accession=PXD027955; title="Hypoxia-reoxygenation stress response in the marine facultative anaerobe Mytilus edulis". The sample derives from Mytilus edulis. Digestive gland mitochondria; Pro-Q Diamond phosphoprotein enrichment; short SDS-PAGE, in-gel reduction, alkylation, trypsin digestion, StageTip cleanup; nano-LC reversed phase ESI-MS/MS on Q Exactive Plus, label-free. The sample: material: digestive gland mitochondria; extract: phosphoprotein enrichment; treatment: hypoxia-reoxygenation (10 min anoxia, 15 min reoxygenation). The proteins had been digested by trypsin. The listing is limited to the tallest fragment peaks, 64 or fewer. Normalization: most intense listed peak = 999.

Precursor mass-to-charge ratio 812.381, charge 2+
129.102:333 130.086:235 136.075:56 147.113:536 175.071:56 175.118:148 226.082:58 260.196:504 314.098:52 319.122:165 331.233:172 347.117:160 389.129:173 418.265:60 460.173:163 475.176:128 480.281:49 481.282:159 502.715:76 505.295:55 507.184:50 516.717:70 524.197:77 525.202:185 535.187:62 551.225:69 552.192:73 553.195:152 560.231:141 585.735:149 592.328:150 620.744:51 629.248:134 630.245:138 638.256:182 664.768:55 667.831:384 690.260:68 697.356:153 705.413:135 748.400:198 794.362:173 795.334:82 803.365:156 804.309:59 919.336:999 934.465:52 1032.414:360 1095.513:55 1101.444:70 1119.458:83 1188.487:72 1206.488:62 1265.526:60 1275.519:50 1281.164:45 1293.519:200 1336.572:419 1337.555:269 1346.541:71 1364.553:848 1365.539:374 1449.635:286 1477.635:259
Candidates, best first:
#1 SSDERDNDISSSAIK (confidence 0.90)
Calculated mass: 1622.7384 Da
Intensity explained: 63%
From protein: Phosphoinositide phospholipase C (MEDL_50967, A0A8S3U4V6)
Precursor neutral mass: 1622.747 Da
Residues the ladder does not order: E4-D6
Fragment matches: 147.11 y1 | 260.20 y2 | 331.23 y3 | 418.27 y4 | 505.30 y5 | 592.33 y6 | 705.41 y7 | 667.83 y12^2 | 175.07 b2 | 690.26 b6 | 804.31 b7 | 919.34 b8 | 460.17 b8^2 | 1032.41 b9 | 516.72 b9^2 | 1119.46 b10 | 560.23 b10^2 | 1206.49 b11 | 1293.52 b12 | 1364.55 b13 | 1477.64 b14 | 129.10 y1-H2O | 130.09 y1-NH3 | 1101.44 b10-H2O | 551.23 b10-H2O^2 | 1188.49 b11-H2O | 1275.52 b12-H2O | 638.26 b12-H2O^2 | 1346.54 b13-H2O | 1265.53 a12 | 1449.64 a14 | 803.37 precursor-H2O^2